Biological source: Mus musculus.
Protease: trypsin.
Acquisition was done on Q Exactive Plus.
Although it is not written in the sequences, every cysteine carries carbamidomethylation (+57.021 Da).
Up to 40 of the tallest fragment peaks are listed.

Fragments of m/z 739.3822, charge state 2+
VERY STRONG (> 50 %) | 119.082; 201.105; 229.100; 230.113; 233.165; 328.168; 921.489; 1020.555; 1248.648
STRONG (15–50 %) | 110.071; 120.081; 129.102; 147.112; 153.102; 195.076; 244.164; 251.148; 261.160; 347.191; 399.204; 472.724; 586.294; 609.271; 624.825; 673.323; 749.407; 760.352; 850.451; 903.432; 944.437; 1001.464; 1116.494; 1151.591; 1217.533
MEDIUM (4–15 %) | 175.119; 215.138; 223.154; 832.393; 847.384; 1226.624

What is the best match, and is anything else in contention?
TQPMVATTTTVAEK [very high]

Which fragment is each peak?
129.102 -> y1-H2O | 147.112 -> y1 | 230.113 -> b2 | 328.168 -> internal-PMV | 347.191 -> y3 | 399.204 -> internal-PMVA | 624.825 -> y12++ | 749.407 -> y7 | 850.451 -> y8 | 921.489 -> y9 | 1020.555 -> y10 | 1151.591 -> y11 | 1248.648 -> y12

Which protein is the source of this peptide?
Methyl-CpG-binding protein 2 (Mecp2, Q9Z2D6), residues 434 to 447.

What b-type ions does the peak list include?
b2.